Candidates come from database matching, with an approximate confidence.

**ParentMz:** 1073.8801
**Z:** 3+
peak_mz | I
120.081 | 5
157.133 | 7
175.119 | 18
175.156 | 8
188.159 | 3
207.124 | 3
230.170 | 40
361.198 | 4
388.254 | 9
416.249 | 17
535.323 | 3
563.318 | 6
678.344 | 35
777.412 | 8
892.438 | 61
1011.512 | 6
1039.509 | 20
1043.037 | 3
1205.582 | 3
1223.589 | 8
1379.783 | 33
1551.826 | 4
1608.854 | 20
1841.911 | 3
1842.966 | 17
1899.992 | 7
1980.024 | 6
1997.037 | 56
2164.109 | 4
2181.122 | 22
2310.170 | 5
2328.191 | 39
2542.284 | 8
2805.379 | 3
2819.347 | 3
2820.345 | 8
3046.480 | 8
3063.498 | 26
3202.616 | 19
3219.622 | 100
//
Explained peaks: 3219.622 (prec); 892.438 (b5); 1997.037 (y16); 230.170 (intact tag); 2328.191 (y19); 678.344 (b3); 1379.783 (y9); 2181.122 (y18); 1608.854 (y12); 1039.509 (b6); 175.119 (y1); 1842.966 (y14); 416.249 (b1); 388.254 (a1); 2542.284 (y21); 2820.345 (b21 isotope); 777.412 (b4); 1223.589 (b8); 1899.992 (y15); 1011.512 (a6); 1980.024 (y16-NH3); 563.318 (b2); 120.081 (F immonium); 2310.170 (y19-H2O); 2164.109 (y18-NH3); 1551.826 (y11); 2819.347 (b21); 535.323 (a2); 1205.582 (b8-H2O)
Possible identities:
#1 [+229.1629]-WFDVDFPSPGPHGGDK[+229.1629]ETYNNIIR	99%
Molecular formula: C142[13C]8H217N35[15N]2O42; Theoretical neutral mass: 3218.6191 Da; Mass error: -0.2 ppm; Bond coverage: 14 of 23; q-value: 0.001; From protein: Mucin-5AC (MUC5AC, P98088); Precursor neutral mass: 3218.618 Da

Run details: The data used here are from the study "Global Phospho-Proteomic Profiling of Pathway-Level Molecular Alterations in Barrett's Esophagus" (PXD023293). The origin of the sample is Homo sapiens. The sample: material: esophageal biopsy; multiplexed: Barrett's esophagus, paired adjacent normal and non-Barrett's control biopsies. The digest was prepared with trypsin. Source instrument: Q Exactive HF-X. Fragment peaks have been charge-reduced to 1+ wherever their charge could be determined.